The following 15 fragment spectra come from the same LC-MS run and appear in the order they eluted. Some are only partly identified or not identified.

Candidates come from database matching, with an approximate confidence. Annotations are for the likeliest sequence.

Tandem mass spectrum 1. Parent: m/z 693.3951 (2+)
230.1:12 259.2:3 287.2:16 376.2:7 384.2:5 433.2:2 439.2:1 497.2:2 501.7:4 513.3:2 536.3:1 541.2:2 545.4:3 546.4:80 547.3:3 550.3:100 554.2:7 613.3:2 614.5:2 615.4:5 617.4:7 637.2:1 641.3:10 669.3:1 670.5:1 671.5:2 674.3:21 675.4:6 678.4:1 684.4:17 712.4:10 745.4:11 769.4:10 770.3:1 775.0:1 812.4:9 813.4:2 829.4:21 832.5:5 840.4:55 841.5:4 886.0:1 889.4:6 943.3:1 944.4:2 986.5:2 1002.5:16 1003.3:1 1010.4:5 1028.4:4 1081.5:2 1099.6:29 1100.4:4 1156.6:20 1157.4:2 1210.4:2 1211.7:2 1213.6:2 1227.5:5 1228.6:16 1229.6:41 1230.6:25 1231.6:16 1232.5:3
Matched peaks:
* 259.2 = a1
* 287.2 = b1
* 376.2 = y1
* 384.2 = b2
* 433.2 = y2
* 497.2 = b3
* 501.7 = y9^2
* 546.4 = y3
* 547.3 = y3 M+1
* 550.3 = y10^2
* 554.2 = b4
* 617.4 = y4
* 641.3 = b5
* 674.3 = y5
* 675.4 = y5 M+1
* 712.4 = b6
* 745.4 = y6
* 769.4 = b7
* 770.3 = b7 M+1
* 812.4 = a8
* 832.5 = y7
* 840.4 = b8
* 841.5 = b8 M+1
* 889.4 = y8
* 1002.5 = y9
* 1010.4 = b10
* 1099.6 = y10
* 1100.4 = y10 M+1
Best candidate: (tmt)-GPP(ox)GSAGAP(ox)GK(tmt) (75%)

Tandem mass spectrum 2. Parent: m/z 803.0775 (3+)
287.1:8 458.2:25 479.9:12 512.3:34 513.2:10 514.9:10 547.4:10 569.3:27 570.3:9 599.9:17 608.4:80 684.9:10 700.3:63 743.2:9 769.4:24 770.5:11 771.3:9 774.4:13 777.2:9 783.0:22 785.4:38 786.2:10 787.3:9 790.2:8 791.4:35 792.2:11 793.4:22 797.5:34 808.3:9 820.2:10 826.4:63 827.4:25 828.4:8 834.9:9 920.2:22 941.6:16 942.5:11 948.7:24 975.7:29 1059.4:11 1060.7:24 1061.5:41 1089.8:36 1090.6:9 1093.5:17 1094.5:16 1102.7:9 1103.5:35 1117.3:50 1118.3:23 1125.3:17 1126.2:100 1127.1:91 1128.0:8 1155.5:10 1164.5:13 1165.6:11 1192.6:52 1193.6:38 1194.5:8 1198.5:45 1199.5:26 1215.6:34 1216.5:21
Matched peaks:
* 287.1 = b1
* 458.2 = y4
* 479.9 = y9^2
* 512.3 = b3
* 513.2 = b3 M+1
* 569.3 = b4
* 570.3 = b4 M+1
* 608.4 = y12^2
* 743.2 = y15^2
* 769.4 = b6
* 770.5 = b6 M+1
* 791.4 = y16^2
* 808.3 = b7-H2O
* 820.2 = y17^2
* 826.4 = b7
* 920.2 = y19^2
* 948.7 = y20^2
* 975.7 = b19^2
* 1093.5 = b10
* 1117.3 = b22^2
* 1192.6 = b11
* 1193.6 = b11 M+1
* 1215.6 = y12
* 1216.5 = y12 M+1
Best candidate: (tmt)-GPQGP(ox)SGPP(ox)GVP(ox)GSP(ox)GSSRP(ox)GLR (70%)

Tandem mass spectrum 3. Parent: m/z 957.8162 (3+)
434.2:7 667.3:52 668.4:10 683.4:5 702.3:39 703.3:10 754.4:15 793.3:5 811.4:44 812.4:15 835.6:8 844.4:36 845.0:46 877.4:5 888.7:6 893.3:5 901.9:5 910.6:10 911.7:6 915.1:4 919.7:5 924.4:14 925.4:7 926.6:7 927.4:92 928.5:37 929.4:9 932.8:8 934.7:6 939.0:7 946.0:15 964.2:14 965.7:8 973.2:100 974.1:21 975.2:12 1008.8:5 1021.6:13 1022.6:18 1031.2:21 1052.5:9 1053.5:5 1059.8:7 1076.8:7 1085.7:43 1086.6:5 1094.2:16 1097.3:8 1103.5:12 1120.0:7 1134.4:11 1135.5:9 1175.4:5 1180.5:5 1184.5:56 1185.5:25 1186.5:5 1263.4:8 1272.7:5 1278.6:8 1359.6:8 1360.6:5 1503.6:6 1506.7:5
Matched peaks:
* 434.2 = b2
* 667.3 = y7
* 668.4 = y7 M+1
* 683.4 = y15^2
* 702.3 = b5
* 703.3 = b5 M+1
* 754.4 = y8
* 793.3 = y9-H2O
* 811.4 = y9
* 812.4 = y9 M+1
* 835.6 = y19-H2O^2
* 844.4 = y19^2
* 910.6 = b18^2
* 924.4 = y10
* 925.4 = y10 M+1
* 927.4 = b8
* 928.5 = b8 M+1
* 939.0 = b19^2
* 964.2 = y22-H2O^2
* 973.2 = y22^2
* 1031.2 = b21^2
* 1052.5 = y12
* 1053.5 = y12 M+1
* 1085.7 = y25^2
* 1094.2 = b23-H2O^2
* 1103.5 = b23^2
* 1180.5 = y13
* 1184.5 = b11
* 1185.5 = b11 M+1
* 1506.7 = b15
Best candidate: (tmt)-GFPGNPGAP(ox)GSPGPAGQQGAIGSP(ox)GPAGPR (35%)

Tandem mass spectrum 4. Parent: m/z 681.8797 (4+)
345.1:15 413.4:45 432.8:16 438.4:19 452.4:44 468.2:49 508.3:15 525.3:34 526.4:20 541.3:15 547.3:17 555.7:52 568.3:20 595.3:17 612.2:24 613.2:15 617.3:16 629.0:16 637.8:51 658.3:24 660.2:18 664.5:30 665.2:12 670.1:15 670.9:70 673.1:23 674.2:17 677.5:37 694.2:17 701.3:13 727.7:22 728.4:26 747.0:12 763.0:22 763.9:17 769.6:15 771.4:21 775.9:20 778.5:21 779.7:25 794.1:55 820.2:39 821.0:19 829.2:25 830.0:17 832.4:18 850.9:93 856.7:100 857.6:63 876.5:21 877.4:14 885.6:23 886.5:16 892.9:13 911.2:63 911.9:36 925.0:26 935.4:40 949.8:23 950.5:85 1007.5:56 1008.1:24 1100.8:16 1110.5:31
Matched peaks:
* 345.1 = b1
* 413.4 = y7^2
* 452.4 = b6^2
* 508.3 = y4-NH3
* 525.3 = y4
* 541.3 = b3-H2O
* 595.3 = y5-NH3
* 612.2 = y5
* 629.0 = b10^2
* 660.2 = b4
* 763.0 = y14^2
* 769.6 = b13-H2O^2
* 778.5 = b13^2
* 794.1 = y22^3
* 829.2 = b14^2
* 885.6 = b15^2 or b6-H2O
* 911.2 = y17^2
* 1007.5 = b17^2
Best candidate: (tmt)-DTLTSRPAQGVVTTLENVSPPRR selected as M+1 (80%)

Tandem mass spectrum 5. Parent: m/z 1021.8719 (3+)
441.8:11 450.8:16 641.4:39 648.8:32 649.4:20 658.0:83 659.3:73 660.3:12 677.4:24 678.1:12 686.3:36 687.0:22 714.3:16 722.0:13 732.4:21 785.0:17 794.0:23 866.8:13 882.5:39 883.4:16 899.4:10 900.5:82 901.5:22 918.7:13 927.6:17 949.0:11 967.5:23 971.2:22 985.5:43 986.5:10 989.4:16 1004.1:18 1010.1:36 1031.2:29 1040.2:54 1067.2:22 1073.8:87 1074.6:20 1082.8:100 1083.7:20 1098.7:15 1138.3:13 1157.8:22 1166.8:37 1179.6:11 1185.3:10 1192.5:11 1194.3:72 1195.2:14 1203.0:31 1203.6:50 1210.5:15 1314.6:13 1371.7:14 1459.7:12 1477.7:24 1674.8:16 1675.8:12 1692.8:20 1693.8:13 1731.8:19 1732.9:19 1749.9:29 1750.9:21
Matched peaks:
* 450.8 = y7^2
* 641.4 = y4-H2O
* 658.0 = y11^2
* 659.3 = y4
* 660.3 = y4 M+1
* 686.3 = y12^2
* 714.3 = b6-H2O
* 722.0 = y13^2
* 732.4 = b6
* 785.0 = y15-H2O^2
* 794.0 = y15^2
* 882.5 = y7-H2O
* 899.4 = y17^2
* 900.5 = y7
* 901.5 = y7 M+1
* 918.7 = y18-H2O^2
* 927.6 = y18^2
* 967.5 = b9-H2O
* 985.5 = b9
* 986.5 = b9 M+1
* 1031.2 = y21-H2O^2
* 1040.2 = y21^2
* 1073.8 = b23-H2O^2
* 1082.8 = b23^2
* 1138.3 = y23^2
* 1166.8 = y24^2
* 1192.5 = b12-H2O
* 1194.3 = b26-H2O^2
* 1203.0 = b26^2
* 1210.5 = b12
* 1314.6 = y11
* 1371.7 = y12
* 1459.7 = b15-H2O
* 1477.7 = b15
* 1674.8 = b18-H2O
* 1675.8 = b18-H2O M+1
* 1692.8 = b18
* 1693.8 = b18 M+1
* 1749.9 = b19
* 1750.9 = b19 M+1
Best candidate: (tmt)-GSDGSVGPVGPAGPIGSAGPP(ox)GFP(ox)GAP(ox)GP(ox)K(tmt) (35%)

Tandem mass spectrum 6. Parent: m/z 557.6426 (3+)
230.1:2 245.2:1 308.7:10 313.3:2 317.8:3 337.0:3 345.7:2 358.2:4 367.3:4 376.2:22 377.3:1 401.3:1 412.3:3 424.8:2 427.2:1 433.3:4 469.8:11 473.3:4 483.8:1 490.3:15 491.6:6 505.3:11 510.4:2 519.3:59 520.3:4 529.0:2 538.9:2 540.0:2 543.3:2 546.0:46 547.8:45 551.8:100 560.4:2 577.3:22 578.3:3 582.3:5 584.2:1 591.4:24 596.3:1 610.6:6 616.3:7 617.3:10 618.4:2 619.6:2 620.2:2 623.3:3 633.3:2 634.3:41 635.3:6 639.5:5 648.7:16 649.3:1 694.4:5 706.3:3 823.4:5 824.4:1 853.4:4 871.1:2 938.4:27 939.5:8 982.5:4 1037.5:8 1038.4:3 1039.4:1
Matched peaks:
* 317.8 = y4^2
* 367.3 = y5^2
* 376.2 = y1
* 377.3 = y1 M+1
* 412.3 = b5^2
* 469.8 = b6^2
* 473.3 = y2-NH3
* 490.3 = y2
* 510.4 = b7-H2O^2
* 519.3 = b7^2
* 547.8 = b8^2
* 551.8 = p-H2O^3
* 577.3 = y3
* 578.3 = y3 M+1
* 582.3 = b9-H2O^2
* 591.4 = b9^2
* 616.3 = y4-H2O
* 617.3 = y4-NH3
* 618.4 = y4-NH3 M+1
* 623.3 = b3
* 634.3 = y4
* 635.3 = y4 M+1
* 639.5 = b10-H2O^2
* 648.7 = b10^2
* 694.4 = b4
* 823.4 = b5
* 824.4 = b5 M+1
* 938.4 = b6
* 939.5 = b6 M+1
* 1037.5 = b7
* 1038.4 = b7 M+1
Best candidate: (tmt)-VFFAEDVGSNK(tmt) (99%)
Mass error: -1.3 ppm
Bonds covered: 8 of 10
Organism: Homo sapiens
Order not shown by the fragments: V1-F3

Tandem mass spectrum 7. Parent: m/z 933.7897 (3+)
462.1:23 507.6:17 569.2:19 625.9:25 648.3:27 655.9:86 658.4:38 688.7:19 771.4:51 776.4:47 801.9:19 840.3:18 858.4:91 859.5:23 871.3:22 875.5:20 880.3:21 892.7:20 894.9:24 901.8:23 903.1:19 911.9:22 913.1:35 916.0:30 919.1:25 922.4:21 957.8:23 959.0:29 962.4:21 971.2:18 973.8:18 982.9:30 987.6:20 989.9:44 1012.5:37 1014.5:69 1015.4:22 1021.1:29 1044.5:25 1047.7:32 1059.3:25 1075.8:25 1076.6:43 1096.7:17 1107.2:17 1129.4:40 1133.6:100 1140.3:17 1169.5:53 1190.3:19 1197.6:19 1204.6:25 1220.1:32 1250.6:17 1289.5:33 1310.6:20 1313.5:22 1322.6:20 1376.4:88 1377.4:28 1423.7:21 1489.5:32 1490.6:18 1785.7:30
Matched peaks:
* 462.1 = b2
* 507.6 = y8^2
* 648.3 = y5
* 655.9 = b10^2
* 658.4 = b4
* 688.7 = y11^2
* 771.4 = b5
* 776.4 = y6
* 801.9 = y13^2
* 840.3 = b6-H2O
* 858.4 = b6
* 859.5 = b6 M+1
* 913.1 = y7
* 962.4 = y16-H2O^2
* 971.2 = y16^2
* 1012.5 = b16^2
* 1014.5 = y8
* 1015.4 = y8 M+1
* 1076.6 = b17^2
* 1129.4 = y9
* 1140.3 = b18^2
* 1169.5 = y20^2
* 1197.6 = b9
* 1204.6 = b19^2
* 1220.1 = y21^2
* 1289.5 = y10
* 1310.6 = b10
* 1313.5 = b21^2
* 1376.4 = y11
* 1377.4 = y11 M+1
* 1423.7 = b11
* 1489.5 = y12
* 1490.6 = y12 M+1
* 1785.7 = b14
Best candidate: (tmt)-MTPVLSPQNLLSC(cam)DTHQQQGC(cam)R (99%)
Mass error: +0.3 ppm
Bonds covered: 17 of 21
Organism: Homo sapiens
Order not shown by the fragments: P3-V4, P7-N9, G20-C21

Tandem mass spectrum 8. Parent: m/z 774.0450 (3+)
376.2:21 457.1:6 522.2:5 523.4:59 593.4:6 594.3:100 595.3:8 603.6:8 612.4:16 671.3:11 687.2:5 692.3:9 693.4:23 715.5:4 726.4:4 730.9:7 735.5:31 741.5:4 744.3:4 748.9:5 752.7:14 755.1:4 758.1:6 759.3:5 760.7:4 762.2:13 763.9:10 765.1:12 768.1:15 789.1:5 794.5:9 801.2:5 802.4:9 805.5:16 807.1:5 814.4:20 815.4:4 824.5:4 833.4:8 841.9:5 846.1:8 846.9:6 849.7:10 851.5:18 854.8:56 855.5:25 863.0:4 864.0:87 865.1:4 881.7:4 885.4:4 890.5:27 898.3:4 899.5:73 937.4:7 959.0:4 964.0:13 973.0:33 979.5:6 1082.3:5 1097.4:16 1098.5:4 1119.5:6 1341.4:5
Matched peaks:
* 376.2 = y1
* 523.4 = y2
* 594.3 = y3
* 595.3 = y3 M+1
* 612.4 = y9^2
* 671.3 = b11^2
* 692.3 = y10^2
* 693.4 = y4
* 726.4 = b12-H2O^2
* 735.5 = b12^2
* 748.9 = y11^2
* 763.9 = b13^2
* 768.1 = p-H2O^3
* 794.5 = y5
* 805.5 = b14-H2O^2
* 814.4 = b14^2
* 833.4 = y6-H2O
* 851.5 = y6
* 854.8 = b15-H2O^2
* 864.0 = b15^2
* 890.5 = b16-H2O^2
* 899.5 = b16^2
* 937.4 = b8
* 964.0 = b17-H2O^2
* 973.0 = b17^2
* 979.5 = y7
* 1097.4 = b9
* 1098.5 = b9 M+1
* 1341.4 = b11
Best candidate: GWGPHC(cam)EIC(cam)PFQGTVAFK(tmt) (99%)
Mass error: +0.0 ppm
Bonds covered: 10 of 17
Organism: Homo sapiens
Order not shown by the fragments: G1-E7, P10-F11

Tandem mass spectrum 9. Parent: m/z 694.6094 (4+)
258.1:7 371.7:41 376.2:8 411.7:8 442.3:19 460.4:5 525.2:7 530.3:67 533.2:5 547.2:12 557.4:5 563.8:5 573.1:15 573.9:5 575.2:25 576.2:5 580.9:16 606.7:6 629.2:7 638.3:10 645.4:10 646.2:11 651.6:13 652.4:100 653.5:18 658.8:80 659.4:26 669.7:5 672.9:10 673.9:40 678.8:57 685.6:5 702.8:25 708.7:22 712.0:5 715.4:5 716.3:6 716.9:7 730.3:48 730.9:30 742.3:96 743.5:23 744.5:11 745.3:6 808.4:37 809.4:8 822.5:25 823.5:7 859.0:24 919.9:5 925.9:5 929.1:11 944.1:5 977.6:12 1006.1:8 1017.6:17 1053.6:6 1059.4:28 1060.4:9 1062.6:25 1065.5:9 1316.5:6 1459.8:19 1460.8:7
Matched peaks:
* 371.7 = y7^2
* 411.7 = b6^2
* 442.3 = b2
* 530.3 = y10^2
* 580.9 = b10^2
* 629.2 = y6
* 645.4 = b11^2
* 652.4 = b4
* 653.5 = b4 M+1
* 658.8 = y13^2
* 673.9 = b12^2
* 715.4 = y14^2
* 730.3 = b13^2
* 742.3 = y7
* 743.5 = y7 M+1
* 808.4 = y16^2
* 822.5 = b6
* 823.5 = b6 M+1
* 859.0 = b16^2
* 919.9 = y19-H2O^2
* 929.1 = y19^2
* 944.1 = b18^2
* 977.6 = y20^2
* 1006.1 = y21^2
* 1017.6 = b19^2
* 1053.6 = y22-H2O^2
* 1059.4 = y10
* 1060.4 = y10 M+1
* 1062.6 = y22^2
* 1065.5 = b20-H2O^2 or b20-NH3^2
* 1316.5 = y13
* 1459.8 = b13
* 1460.8 = b13 M+1
Best candidate: (tmt)-IVPLP(ox)GPP(ox)GAEGLP(ox)GSP(ox)GFP(ox)GPQGDR (70%)

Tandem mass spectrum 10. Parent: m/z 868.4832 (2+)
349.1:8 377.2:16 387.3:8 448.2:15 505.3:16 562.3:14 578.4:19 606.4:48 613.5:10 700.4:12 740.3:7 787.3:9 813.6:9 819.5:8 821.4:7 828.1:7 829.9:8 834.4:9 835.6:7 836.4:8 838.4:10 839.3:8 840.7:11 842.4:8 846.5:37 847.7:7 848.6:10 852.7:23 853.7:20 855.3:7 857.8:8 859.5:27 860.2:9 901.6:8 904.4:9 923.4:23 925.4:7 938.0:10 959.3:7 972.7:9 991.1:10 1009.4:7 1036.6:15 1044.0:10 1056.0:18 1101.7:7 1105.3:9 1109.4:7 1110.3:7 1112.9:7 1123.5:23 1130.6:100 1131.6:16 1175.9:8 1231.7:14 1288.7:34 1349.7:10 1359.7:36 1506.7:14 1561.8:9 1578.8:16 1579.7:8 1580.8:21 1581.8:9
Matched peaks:
* 349.1 = a1
* 377.2 = b1
* 387.3 = y3
* 448.2 = b2
* 505.3 = b3
* 578.4 = a4
* 606.4 = b4
* 613.5 = y5
* 700.4 = y6
* 813.6 = y7
* 859.5 = p-H2O^2
* 923.4 = b7
* 1036.6 = b8
* 1123.5 = b9
* 1130.6 = y10
* 1131.6 = y10 M+1
* 1231.7 = y11
* 1288.7 = y12
* 1349.7 = b11
* 1359.7 = y13
* 1561.8 = b13
Best candidate: (tmt)-FAGTPGYLSPEVLR (99%)
Mass error: +0.6 ppm
Bonds covered: 9 of 13
Order not shown by the fragments: P5-Y7, P10-E11, V12-L13

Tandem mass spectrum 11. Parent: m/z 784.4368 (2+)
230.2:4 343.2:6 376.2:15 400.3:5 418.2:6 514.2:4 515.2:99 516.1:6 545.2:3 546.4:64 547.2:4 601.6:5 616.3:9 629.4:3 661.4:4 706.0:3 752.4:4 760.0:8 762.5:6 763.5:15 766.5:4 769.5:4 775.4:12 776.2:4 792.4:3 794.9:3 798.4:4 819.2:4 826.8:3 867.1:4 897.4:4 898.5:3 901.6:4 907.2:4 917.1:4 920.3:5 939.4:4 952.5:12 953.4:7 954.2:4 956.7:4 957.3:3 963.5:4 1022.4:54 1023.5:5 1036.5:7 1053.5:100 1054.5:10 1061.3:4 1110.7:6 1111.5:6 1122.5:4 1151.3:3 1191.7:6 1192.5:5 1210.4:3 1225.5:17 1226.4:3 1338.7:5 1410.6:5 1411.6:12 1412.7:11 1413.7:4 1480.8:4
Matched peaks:
* 343.2 = b1
* 376.2 = y1
* 400.3 = b2
* 515.2 = b3
* 516.1 = b3 M+1
* 546.4 = y3
* 547.2 = y3 M+1
* 629.4 = b4
* 661.4 = y4
* 775.4 = p-H2O^2
* 792.4 = y5
* 1022.4 = b7
* 1023.5 = b7 M+1
* 1036.5 = y7-NH3
* 1053.5 = y7
* 1054.5 = y7 M+1
* 1225.5 = y9
* 1226.4 = y9 M+1
Best candidate: (tmt)-IGN(deam)NFMDGLK(tmt) (75%); or (tmt)-IGNN(deam)FMDGLK(tmt) (10%)
These differ only in where the modification sits.
Organism: Homo sapiens

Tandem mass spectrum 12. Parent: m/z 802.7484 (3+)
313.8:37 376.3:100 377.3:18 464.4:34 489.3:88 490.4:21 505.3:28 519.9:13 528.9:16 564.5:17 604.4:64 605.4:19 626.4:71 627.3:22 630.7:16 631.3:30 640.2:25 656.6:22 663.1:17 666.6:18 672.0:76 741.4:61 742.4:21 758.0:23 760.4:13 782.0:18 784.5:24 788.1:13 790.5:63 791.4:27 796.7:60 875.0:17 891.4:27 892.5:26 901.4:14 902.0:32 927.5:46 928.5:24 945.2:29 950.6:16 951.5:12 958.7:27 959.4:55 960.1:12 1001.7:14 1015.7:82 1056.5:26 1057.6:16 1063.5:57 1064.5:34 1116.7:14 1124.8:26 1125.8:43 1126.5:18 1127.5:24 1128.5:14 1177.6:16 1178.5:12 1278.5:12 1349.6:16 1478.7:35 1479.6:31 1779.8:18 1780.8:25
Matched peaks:
* 313.8 = y3^2
* 376.3 = y1
* 464.4 = y5^2
* 489.3 = y2
* 490.4 = y2 M+1
* 505.3 = b3
* 528.9 = y6^2
* 564.5 = y7^2
* 604.4 = b4
* 605.4 = b4 M+1
* 626.4 = y3
* 627.3 = y3 M+1
* 640.2 = b10^2
* 666.6 = b11-H2O^2
* 672.0 = y9^2
* 741.4 = y4
* 742.4 = y4 M+1
* 758.0 = y11^2
* 790.5 = b5
* 791.4 = b5 M+1
* 796.7 = p-H2O^3
* 891.4 = b6
* 901.4 = y13^2
* 927.5 = y5
* 928.5 = y5 M+1
* 959.4 = b15^2
* 1015.7 = b16^2
* 1056.5 = y6
* 1057.6 = y6 M+1
* 1063.5 = b8
* 1064.5 = b8 M+1
* 1127.5 = y7
* 1128.5 = y7 M+1
* 1177.6 = b9
* 1178.5 = b9 M+1
* 1278.5 = b10
* 1349.6 = b11
* 1478.7 = b12
* 1479.6 = b12 M+1
* 1779.8 = b14
Best candidate: (tmt)-FGAVWTGDNTAEWDHLK(tmt) selected as M+1 (90%)
Bonds covered: 13 of 16
Organism: Homo sapiens
Order not shown by the fragments: F1-A3, G7-D8

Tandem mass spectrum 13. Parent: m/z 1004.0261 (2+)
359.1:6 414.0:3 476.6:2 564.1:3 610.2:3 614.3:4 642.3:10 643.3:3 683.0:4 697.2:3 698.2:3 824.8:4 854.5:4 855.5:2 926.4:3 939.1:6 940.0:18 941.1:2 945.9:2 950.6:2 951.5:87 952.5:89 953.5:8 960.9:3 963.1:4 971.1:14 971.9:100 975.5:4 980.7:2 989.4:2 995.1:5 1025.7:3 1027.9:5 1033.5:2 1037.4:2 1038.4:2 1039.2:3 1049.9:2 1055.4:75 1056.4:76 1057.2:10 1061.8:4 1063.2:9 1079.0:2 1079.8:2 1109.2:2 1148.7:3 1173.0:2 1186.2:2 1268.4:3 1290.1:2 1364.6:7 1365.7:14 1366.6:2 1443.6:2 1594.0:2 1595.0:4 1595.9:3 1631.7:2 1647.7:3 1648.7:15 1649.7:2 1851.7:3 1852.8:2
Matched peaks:
* 359.1 = b1
* 610.2 = y3
* 614.3 = a3
* 642.3 = b3
* 643.3 = b3 M+1
* 683.0 = y10^2
* 854.5 = y5
* 855.5 = y5 M+1
* 951.5 = y6
* 1037.4 = b7-H2O
* 1055.4 = b7
* 1364.6 = y10
* 1647.7 = y12
Best candidate: (tmt)-EPWPNSDPPFSFK(tmt) selected as M+1 (30%); or (tmt)-EPWPN(deam)SDPPFSFK(tmt) (20%)
Deamidation and a 13C precursor both add about 1 Da.

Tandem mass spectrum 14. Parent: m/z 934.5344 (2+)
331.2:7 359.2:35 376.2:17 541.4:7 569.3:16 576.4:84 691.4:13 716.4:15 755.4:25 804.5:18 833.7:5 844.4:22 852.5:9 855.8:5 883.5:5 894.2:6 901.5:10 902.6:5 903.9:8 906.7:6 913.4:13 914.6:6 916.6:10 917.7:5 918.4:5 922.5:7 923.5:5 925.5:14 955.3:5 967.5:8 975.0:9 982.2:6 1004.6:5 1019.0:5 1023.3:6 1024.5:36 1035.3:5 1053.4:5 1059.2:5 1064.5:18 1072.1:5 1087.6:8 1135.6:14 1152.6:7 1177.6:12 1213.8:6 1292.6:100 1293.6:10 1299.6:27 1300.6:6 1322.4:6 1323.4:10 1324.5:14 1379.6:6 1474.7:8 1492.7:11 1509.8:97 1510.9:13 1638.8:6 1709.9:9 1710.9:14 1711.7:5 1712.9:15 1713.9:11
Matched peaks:
* 331.2 = a1
* 359.2 = b1
* 376.2 = y1
* 541.4 = a3
* 569.3 = b3
* 576.4 = y3
* 691.4 = y4
* 716.4 = b4
* 755.4 = y11^2
* 804.5 = y5
* 844.4 = b5
* 883.5 = b6-H2O
* 901.5 = b6
* 902.6 = b6 M+1
* 925.5 = p-H2O^2
* 967.5 = y6
* 1024.5 = y7
* 1064.5 = b7
* 1135.6 = y8-NH3
* 1152.6 = y8
* 1177.6 = b8
* 1292.6 = b9
* 1293.6 = b9 M+1
* 1299.6 = y9
* 1300.6 = y9 M+1
* 1379.6 = b10
* 1474.7 = b11-H2O
* 1492.7 = b11
* 1509.8 = y11
* 1510.9 = y11 M+1
Best candidate: (tmt)-EPIFQGYIDSLK(tmt) (99%)
Mass error: +2.4 ppm
Bonds covered: 10 of 11
Organism: Homo sapiens
Order not shown by the fragments: P2-I3

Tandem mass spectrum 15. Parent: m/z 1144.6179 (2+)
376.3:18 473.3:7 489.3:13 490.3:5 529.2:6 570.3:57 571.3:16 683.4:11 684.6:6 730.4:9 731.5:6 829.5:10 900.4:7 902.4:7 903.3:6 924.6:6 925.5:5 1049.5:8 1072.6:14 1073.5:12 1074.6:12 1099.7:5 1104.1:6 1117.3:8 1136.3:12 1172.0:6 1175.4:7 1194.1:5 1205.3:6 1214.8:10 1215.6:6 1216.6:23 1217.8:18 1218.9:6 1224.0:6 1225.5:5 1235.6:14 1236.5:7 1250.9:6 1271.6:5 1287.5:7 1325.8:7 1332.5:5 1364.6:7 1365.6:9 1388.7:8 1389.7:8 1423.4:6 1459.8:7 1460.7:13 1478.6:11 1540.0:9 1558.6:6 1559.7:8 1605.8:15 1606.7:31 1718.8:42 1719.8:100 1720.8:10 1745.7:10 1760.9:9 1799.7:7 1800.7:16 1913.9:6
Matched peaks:
* 376.3 = y1
* 473.3 = y2
* 529.2 = b3
* 570.3 = y3
* 571.3 = y3 M+1
* 683.4 = y4
* 684.6 = y4 M+1
* 902.4 = b6
* 924.6 = y6
* 1049.5 = b7
* 1235.6 = b9
* 1236.5 = b9 M+1
* 1364.6 = b10
* 1459.8 = b11-H2O
* 1460.7 = b11-NH3
* 1605.8 = b12
* 1718.8 = b13
Best candidate: (tmt)-PSDNC(cam)VFSVELQLPPK(tmt) (99%)
Mass error: -3.3 ppm
Bonds covered: 9 of 15
Organism: Homo sapiens
Order not shown by the fragments: P1-D3, N4-V6, S8-V9, L11-Q12

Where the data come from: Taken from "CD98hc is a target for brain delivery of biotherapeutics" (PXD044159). Organism of origin: Homo sapiens. The study engineers an Fc-based transport vehicle binding CD98hc (SLC3A2) to carry antibodies across the blood-brain barrier, and characterises its kinetics and biodistribution in knock-in mice and cynomolgus monkeys. These runs are TMT-multiplexed proteomics of isolated brain vessels (capillaries), likely used to profile membrane transporter targets such as CD98hc at the blood-brain barrier. The runs are two TMT sets, each split into 8 high-pH fractions. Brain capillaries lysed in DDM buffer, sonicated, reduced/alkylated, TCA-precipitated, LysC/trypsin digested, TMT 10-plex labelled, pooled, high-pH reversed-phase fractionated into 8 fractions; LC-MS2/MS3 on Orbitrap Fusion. Proteolytic enzyme: trypsin. Which instrument and fragmentation? Orbitrap Fusion and CID. Expect fragment mass errors of up to 0.5 m/z.